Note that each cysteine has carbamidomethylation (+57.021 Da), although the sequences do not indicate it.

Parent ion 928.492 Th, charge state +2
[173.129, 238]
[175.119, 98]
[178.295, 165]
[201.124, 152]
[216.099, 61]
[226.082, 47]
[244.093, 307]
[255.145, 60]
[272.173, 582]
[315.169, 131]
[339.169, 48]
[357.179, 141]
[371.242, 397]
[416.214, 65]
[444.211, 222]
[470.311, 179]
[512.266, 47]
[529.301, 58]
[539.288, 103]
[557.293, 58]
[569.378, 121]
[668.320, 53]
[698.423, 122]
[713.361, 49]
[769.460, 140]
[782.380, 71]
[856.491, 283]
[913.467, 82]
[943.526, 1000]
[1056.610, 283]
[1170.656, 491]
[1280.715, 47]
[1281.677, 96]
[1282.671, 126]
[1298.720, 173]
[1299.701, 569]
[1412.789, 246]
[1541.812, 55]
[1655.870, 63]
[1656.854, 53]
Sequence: TVNELQ[+0.9840]NLSSAEVVVPR
Estimated confidence: 0.99
Could also be: n/a
Formula: C79H134N22O29
Explained intensity: 93%
Bonds covered: 15 of 16
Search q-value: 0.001
Protein's organism: Homo sapiens
Order not fixed by the main ion series: T1-V2
Identified fragments:
175.119: y1+
272.173: y2+
371.242: y3+
470.311: y4+
569.378: y5+
698.423: y6+
769.460: y7+
856.491: y8+
943.526: y9+
1056.610: y10+
1170.656: y11+
1299.701: y12+
1412.789: y13+
1541.812: y14+
1655.870: y15+
201.124: b2+
315.169: b3+
444.211: b4+
557.293: b5+
913.467: b8+
255.145: y2-NH3+
1281.677: y12-H2O+
1282.671: y12-NH3+
539.288: b5-H2O+
668.320: b6-H2O+
782.380: b7-H2O+
173.129: a2+
416.214: a4+
529.301: a5+
216.099: int(NE-CO)
226.082: int(NE-H2O)
244.093: int(NE)
339.169: int(NEL-H2O)
357.179: int(NEL)

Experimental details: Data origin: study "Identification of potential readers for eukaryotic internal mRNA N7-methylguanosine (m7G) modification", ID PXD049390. Sample organism: Homo sapiens. Experimental condition: strain: HepG2; material: cell lysate; extract: biotinylated RNA probe streptavidin pull-down; fraction: gel band 04. Enzymatic digestion was performed using trypsin. The peptides were measured on Orbitrap Fusion Lumos.